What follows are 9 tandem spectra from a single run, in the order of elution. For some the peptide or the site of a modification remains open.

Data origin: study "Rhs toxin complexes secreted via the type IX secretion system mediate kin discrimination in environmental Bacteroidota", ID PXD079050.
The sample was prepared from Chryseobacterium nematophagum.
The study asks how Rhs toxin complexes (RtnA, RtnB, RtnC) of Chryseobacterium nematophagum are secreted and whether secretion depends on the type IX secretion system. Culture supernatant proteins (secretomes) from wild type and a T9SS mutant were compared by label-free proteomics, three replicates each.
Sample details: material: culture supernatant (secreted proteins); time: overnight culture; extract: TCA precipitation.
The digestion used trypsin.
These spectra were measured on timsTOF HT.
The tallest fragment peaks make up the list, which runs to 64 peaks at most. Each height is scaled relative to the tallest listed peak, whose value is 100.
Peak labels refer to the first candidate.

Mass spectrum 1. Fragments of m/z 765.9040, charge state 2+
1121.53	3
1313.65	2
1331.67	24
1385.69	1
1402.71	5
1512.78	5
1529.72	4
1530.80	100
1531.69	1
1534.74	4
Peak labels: 1530.80 prec, 1331.67 y12, 1402.71 y13, 1121.53 y10, 1313.65 b12, 1385.69 y13-NH3
Shortlist:
1. KAPLSNDQKAEMAK 90%
Precursor error: +4.1 ppm; Matched intensity: 91%; Order taken from the database: P3-L4, S5-M12, A13-K14

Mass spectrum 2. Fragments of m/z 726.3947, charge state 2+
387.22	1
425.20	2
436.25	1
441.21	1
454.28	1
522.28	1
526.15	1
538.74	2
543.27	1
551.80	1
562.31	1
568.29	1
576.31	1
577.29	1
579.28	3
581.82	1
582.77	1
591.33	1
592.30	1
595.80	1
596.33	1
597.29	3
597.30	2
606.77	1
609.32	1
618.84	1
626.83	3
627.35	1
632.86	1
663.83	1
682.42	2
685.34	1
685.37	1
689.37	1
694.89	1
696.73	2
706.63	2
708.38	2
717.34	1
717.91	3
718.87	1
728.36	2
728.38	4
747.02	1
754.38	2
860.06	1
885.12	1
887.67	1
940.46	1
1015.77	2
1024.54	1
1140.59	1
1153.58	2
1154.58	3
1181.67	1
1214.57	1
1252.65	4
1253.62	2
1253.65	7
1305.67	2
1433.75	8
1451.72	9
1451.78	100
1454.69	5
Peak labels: 1451.78 prec, 1252.65 y11, 626.83 y11++, 597.29 y5, 1154.58 y10 isotope, 579.28 y5-H2O, 425.20 y3, 1153.58 y10, 1305.67 b12, 577.29 y10++, 1024.54 y9, 543.27 b5, 568.29 y10-H2O++
Shortlist:
1. AKVEDAIKTAYDK 90%
Precursor error: +5.6 ppm; Matched intensity: 57%; Order taken from the database: A1-K2, A6-K8, T9-A10, Y11-D12

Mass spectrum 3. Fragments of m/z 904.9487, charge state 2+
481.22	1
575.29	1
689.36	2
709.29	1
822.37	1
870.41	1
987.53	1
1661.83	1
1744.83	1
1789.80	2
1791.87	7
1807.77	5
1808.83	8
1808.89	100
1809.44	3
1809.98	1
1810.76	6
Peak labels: 1808.89 prec, 689.36 y6, 709.29 b7, 822.37 b8, 987.53 y9
Shortlist:
1. AGENHAEINAINSVQNK 60%
2. other 40%

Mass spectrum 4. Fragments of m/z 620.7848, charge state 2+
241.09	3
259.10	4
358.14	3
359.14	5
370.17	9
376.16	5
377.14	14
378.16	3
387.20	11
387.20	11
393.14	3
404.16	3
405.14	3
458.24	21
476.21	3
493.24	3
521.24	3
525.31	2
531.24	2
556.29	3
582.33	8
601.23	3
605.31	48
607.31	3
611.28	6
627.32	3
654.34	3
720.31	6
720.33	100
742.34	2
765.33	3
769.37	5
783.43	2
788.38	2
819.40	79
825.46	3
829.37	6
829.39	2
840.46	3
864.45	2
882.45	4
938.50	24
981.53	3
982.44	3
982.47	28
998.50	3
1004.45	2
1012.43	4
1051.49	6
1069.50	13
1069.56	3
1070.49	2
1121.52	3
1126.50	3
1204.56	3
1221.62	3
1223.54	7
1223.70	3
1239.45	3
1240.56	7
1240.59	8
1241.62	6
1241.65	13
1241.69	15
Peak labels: 720.33 y6, 819.40 y7, 605.31 y5, 982.47 y8, 458.24 y4, 1069.50 y9, 387.20 y3, 370.17 y3-NH3, 1240.56 prec, 1051.49 y9-H2O, 259.10 b3, 521.24 b5, 404.16 b4-H2O, 493.24 a5, 405.14 b4-NH3, 765.33 b7-H2O, 241.09 b3-H2O, 378.16 internal-YVD
Shortlist:
1. GNSYVDFAPDR 99%
Precursor error: +2.4 ppm; Matched intensity: 61%; Order taken from the database: G1-N2, P9-R11

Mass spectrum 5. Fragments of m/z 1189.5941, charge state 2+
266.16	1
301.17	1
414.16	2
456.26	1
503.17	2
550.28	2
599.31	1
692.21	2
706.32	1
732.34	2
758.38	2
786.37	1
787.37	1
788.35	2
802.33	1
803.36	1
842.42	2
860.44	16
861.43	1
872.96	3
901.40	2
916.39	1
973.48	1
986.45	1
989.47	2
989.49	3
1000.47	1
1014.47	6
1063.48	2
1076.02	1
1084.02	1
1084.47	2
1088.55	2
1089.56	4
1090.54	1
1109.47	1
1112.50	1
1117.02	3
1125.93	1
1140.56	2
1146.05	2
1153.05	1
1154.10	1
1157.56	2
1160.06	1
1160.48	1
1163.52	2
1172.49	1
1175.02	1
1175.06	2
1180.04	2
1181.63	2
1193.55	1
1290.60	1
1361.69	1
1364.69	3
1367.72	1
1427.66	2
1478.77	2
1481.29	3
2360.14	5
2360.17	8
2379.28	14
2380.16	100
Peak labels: 860.44 y7, 1014.47 b10, 1364.69 y11, 989.47 y8, 1088.55 y9, 901.40 b9, 842.42 y7-H2O, 550.28 y4, 266.16 y2-H2O, 1290.60 b12, 786.37 b8
Shortlist:
1. VLQDSGDADLYIVEPNVHEHK 90%
Precursor error: +7.8 ppm; Matched intensity: 16%; Order taken from the database: V1-A8, Y11-I12, P15-V17, H18-K21

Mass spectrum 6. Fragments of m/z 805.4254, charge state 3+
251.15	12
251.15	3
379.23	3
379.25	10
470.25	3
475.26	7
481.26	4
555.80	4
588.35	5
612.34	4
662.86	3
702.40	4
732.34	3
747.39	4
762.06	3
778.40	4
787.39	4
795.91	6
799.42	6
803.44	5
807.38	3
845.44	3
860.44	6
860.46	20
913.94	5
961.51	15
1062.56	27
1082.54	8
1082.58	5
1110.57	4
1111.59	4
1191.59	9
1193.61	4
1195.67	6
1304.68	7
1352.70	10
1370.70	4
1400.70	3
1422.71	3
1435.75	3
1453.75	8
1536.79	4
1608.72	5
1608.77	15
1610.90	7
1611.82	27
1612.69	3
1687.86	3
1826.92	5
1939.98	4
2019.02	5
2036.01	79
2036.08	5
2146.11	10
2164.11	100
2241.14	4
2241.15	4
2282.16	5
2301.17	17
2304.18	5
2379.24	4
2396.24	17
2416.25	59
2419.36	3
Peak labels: 2164.11 y19, 2036.01 y18, 1062.56 y10, 1611.82 b14, 860.46 y8, 2301.17 y20, 961.51 y9, 251.15 b2, 2146.11 y19-H2O, 379.25 b3, 1352.70 b11, 1191.59 y11, 1453.75 b12, 475.26 y4, 1304.68 y12, 799.42 prec-H2O+++, 1826.92 b16, 803.44 y7, 1082.58 a9, 588.35 y5, 2019.02 y18-NH3, 1536.79 b13-H2O, 1110.57 b9, 612.34 b10++, 1111.59 b20-H2O++, 555.80 b9++, 702.40 y6, 1939.98 b17, 481.26 y9++, 470.25 internal-PLC[Carbamidomethyl]V, 1435.75 b12-H2O, 732.34 internal-PLC[Carbamidomethyl]VFD
Shortlist:
1. LHKPLC[Carbamidomethyl]VFDLETTGTNIGKDR 99%
Precursor error: +5.0 ppm; Matched intensity: 67%; Order taken from the database: P4-D9, G18-R21

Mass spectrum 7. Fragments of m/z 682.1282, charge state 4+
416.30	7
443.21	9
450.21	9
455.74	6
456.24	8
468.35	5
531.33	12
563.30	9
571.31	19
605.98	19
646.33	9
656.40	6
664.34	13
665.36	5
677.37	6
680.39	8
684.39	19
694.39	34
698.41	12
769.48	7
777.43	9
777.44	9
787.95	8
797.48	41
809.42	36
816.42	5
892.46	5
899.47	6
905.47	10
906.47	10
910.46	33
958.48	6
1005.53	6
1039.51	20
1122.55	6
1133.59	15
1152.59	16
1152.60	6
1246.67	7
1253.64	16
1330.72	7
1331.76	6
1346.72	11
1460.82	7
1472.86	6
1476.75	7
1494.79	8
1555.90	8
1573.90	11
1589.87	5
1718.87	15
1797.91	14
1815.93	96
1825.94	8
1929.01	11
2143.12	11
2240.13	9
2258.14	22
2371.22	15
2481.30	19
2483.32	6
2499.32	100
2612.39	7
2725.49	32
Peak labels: 2499.32 y21, 1815.93 y15, 797.48 b7, 809.42 y6, 694.39 y5, 910.46 y7, 2725.49 prec, 2258.14 y19, 1039.51 y8, 2481.30 y21-H2O, 605.98 y15+++, 1152.59 y9, 1253.64 y10, 1718.87 y14, 2371.22 y20, 1797.91 y15-H2O, 664.34 internal-PSHQIT, 698.41 b6, 531.33 y4, 1929.01 y16, 2143.12 y18, 1573.90 b14, 443.21 internal-IDDV, 563.30 internal-PSHQI, 450.21 internal-PSHQ, 2240.13 y19-H2O, 1494.79 y12, 680.39 b12++, 1555.90 b14-H2O, 2612.39 y22, 416.30 y3, 769.48 a7, 1005.53 y17-H2O++, 899.47 y15-H2O++, 1472.86 b13, 455.74 y7++, 677.37 y5-NH3, 468.35 b4, 816.42 y13++, 892.46 y7-H2O
Shortlist:
1. IIKIDDVIPSHQITLETDYDRIK 99%
Precursor error: +5.1 ppm; Matched intensity: 77%; Order taken from the database: R21-K23

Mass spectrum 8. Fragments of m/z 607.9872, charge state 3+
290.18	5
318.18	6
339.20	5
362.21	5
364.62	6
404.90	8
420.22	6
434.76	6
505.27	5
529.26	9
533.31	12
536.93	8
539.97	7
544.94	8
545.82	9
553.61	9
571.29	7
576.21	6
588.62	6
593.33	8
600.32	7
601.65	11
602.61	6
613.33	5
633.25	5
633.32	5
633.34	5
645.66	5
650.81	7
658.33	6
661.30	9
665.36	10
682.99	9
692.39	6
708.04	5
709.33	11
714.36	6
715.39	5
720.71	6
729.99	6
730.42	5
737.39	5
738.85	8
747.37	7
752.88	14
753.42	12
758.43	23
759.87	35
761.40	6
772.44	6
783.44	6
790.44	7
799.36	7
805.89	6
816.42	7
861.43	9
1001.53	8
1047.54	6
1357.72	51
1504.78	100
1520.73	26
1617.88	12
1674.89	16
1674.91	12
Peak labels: 1504.78 y14, 1357.72 y13, 758.43 y7, 1674.89 y16, 752.88 y14++, 1617.88 y15, 533.31 y5, 593.33 y11++, 318.18 b3, 420.22 y4, 290.18 a3, 339.20 internal-LPQ, 737.39 b14++
Shortlist:
1. FGIFGDGKELPQLAMAK 90%
Precursor error: -5.3 ppm; Matched intensity: 39%; Order taken from the database: G5-D6, G7-L10, P11-Q12, M15-K17

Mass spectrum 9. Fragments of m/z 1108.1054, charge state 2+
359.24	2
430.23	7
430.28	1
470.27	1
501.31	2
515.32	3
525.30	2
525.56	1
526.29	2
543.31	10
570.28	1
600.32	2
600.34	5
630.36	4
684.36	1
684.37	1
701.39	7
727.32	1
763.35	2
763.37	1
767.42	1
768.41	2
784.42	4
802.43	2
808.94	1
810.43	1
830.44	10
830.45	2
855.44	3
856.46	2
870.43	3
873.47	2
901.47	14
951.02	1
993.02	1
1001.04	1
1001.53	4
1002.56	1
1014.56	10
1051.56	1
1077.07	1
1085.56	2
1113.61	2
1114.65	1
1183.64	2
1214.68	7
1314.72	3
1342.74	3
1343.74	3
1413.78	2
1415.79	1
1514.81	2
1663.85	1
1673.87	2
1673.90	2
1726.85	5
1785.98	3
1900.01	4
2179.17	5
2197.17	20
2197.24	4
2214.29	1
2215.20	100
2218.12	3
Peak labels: 2215.20 prec, 901.47 y9, 543.31 b5, 1014.56 y10, 830.44 y8, 430.23 b4, 701.39 b7, 1214.68 y12, 600.34 b6, 1001.53 b10, 1900.01 y19, 630.36 y6, 784.42 b8-H2O, 1343.74 y13 isotope, 1342.74 y13, 1314.72 b13, 1785.98 y18, 802.43 b8, 525.30 b5-H2O, 359.24 y3, 1113.61 y11, 1514.81 b15, 873.47 b9, 526.29 b5-NH3, 1183.64 b12-H2O, 1085.56 b11-NH3, 1413.78 y14, 501.31 y5, 684.36 b7-NH3, 430.28 y4, 1001.04 y20++, 1051.56 y21++, 684.37 y7-NH3
Shortlist:
1. ITTNIGTTAQTVLAEAEAALAR 99%
Precursor error: +4.8 ppm; Matched intensity: 74%; Order taken from the database: L20-R22